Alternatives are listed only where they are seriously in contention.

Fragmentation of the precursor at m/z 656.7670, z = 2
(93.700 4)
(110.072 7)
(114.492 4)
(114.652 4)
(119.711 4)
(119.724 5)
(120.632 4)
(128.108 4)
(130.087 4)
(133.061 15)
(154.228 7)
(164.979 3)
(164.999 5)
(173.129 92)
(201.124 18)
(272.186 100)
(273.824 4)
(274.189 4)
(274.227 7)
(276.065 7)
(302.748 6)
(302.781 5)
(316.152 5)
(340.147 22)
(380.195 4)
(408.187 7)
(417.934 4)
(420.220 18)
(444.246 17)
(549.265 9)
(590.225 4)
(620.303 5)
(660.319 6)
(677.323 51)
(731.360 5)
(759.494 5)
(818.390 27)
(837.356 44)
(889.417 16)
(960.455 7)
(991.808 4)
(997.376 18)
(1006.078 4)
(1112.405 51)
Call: SIDC(cam)C(cam)GAESSAR, almost certain, 99%
Modified residues: carbamidomethylation on C4 and carbamidomethylation on C5 | Precursor error: +0.8 ppm | Bonds covered: 7 of 11 | Precursor neutral mass: 1311.519 Da | Residues whose order the peaks leave open: S1-I2, S9-R12
Peak annotations:
a2: 173.129
b2: 201.124
internal DC(cam): 276.065
b3: 316.152
y4: 420.220
y5: 549.265
y6: 620.303
y7: 677.323
y8: 837.356
y10: 1112.405

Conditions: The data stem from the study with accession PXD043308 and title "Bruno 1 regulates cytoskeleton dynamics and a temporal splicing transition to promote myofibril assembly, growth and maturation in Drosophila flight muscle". Sample from Drosophila melanogaster. Proteins were cut into peptides with trypsin. Fragmentation by HCD; spectra measured on Q Exactive HF.